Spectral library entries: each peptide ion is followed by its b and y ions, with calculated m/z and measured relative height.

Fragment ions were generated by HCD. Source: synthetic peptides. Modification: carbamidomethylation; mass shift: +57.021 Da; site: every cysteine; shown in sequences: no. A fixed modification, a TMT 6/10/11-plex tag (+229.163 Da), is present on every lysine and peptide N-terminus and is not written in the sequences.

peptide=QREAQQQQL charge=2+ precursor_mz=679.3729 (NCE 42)
```
- [549.7963]=100 [b7++]
- [485.7670]=73 [b6++]
- [842.4682]=47 [b5]
- [421.7377]=45 [b5++]
- [970.5267]=42 [b6]
- [613.8256]=28 [b8++]
- [1098.5853]=28 [b7]
- [358.2288]=25 [b1]
- [714.4096]=19 [b4]
- [132.1019]=15 [y1]
- [643.3725]=15 [b3]
- [514.3299]=14 [b2]
```

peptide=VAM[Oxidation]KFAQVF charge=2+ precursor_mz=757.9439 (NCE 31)
```
- [625.8702]=100 [b7++]
- [675.4044]=68 [b8++]
- [329.2386]=26 [b1]
- [1122.6746]=24 [b6]
- [561.8409]=22 [b6++]
- [400.2757]=12 [b2]
- [526.3224]=11 [b5++]
- [1186.6492]=11 [y8]
- [1051.6375]=10 [b5]
- [968.5767]=8 [y6]
- [452.7881]=6 [b4++]
- [166.0863]=3 [y1]
- [265.1547]=3 [y2]
- [547.3112]=3 [b3]
- [1115.6121]=3 [y7]
- [904.5690]=2 [b4]
- [1250.7332]=2 [b7]
```

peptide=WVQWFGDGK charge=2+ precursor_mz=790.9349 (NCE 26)
```
- [433.2972]=100 [y2]
- [1148.5726]=48 [b7]
- [416.2495]=32 [b1]
- [515.3179]=32 [b2]
- [643.3765]=25 [b3]
- [752.4140]=25 [y5]
- [605.3456]=22 [y4]
- [938.4933]=19 [y6]
- [1066.5519]=19 [y7]
- [1165.6204]=18 [y8]
- [829.4558]=16 [b4]
- [976.5242]=13 [b5]
- [376.2757]=4 [y1]
- [548.3242]=3 [y3]
- [1033.5457]=2 [b6]
- [1205.5941]=2 [b8]
```

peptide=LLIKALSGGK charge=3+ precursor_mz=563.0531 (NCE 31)
```
- [499.3623]=100 [b5++]
- [555.9044]=40 [b6++]
- [577.3507]=30 [y4]
- [672.9526]=23 [y9++]
- [343.2543]=13 [b1]
- [463.8438]=13 [b4++]
- [490.3187]=13 [y3]
- [599.4204]=13 [b7++]
- [616.4105]=13 [y8++]
- [559.8685]=10 [y7++]
- [690.4348]=10 [y5]
- [376.2757]=7 [y1]
- [456.3383]=7 [b2]
- [761.4719]=7 [y6]
- [997.7174]=7 [b5]
- [569.4224]=3 [b3]
```

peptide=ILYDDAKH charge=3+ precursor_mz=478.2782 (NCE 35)
```
- [156.0768]=100 [y1]
- [639.3789]=73 [b7++]
- [456.3383]=37 [b2]
- [849.4556]=29 [b5]
- [343.2543]=27 [b1]
- [734.4286]=27 [b4]
- [292.6895]=23 [y3++]
- [350.2030]=22 [y4++]
- [513.3347]=17 [y2]
- [257.1710]=15 [y2++]
- [619.4017]=15 [b3]
- [545.7902]=6 [y7++]
- [407.7165]=4 [y5++]
- [584.3718]=4 [y3]
- [699.3987]=4 [y4]
- [814.4257]=4 [y5]
- [920.4927]=4 [b6]
- [489.2481]=3 [y6++]
- [977.4890]=2 [y6]
```

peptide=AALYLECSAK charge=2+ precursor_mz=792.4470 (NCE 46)
```
- [372.2444]=100 [b2]
- [301.2073]=85 [b1]
- [485.3285]=55 [b3]
- [648.3918]=20 [b4]
- [376.2757]=14 [y1]
- [534.3448]=7 [y3]
- [447.3128]=6 [y2]
- [694.3755]=5 [y4]
- [761.4759]=3 [b5]
- [823.4181]=2 [y5]
- [890.5185]=2 [b6]
```

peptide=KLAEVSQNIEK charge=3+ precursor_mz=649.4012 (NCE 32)
```
- [664.9006]=100 [b8++]
- [505.3183]=83 [y2]
- [450.7996]=64 [b4++]
- [607.8791]=59 [b7++]
- [500.3338]=54 [b5++]
- [543.8498]=45 [b6++]
- [732.4453]=43 [y4]
- [618.4024]=38 [y3]
- [376.2757]=33 [y1]
- [721.4426]=33 [b9++]
- [947.5359]=22 [y6]
- [386.2783]=18 [b3++]
- [785.9639]=15 [b10++]
- [350.7597]=11 [b2++]
- [860.5039]=10 [y5]
- [900.5919]=8 [b4]
- [999.6603]=8 [b5]
- [294.2177]=6 [b1++]
- [1086.6923]=6 [b6]
- [1046.6044]=5 [y7]
- [587.4281]=3 [b1]
- [1175.6470]=3 [y8]
- [1328.7938]=3 [b8]
- [309.7048]=2 [y3++]
- [430.7556]=2 [y5++]
- [771.5493]=2 [b3]
- [1214.7509]=2 [b7]
- [1246.6841]=2 [y9]
- [366.7263]=1 [y4++]
- [1359.7681]=1 [y10]
```

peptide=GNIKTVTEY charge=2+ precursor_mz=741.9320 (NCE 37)
```
- [486.8158]=100 [b5++]
- [536.3500]=89 [b6++]
- [651.3951]=69 [b8++]
- [586.8738]=65 [b7++]
- [401.2346]=55 [b2]
- [514.3187]=44 [b3]
- [436.2919]=43 [b4++]
- [969.5454]=25 [y6]
- [287.1917]=15 [b1]
- [871.5765]=15 [b4]
- [972.6243]=15 [b5]
- [1082.6295]=8 [y7]
- [182.0812]=7 [y1]
- [1071.6926]=7 [b6]
- [1196.6724]=6 [y8]
- [412.1714]=3 [y3]
```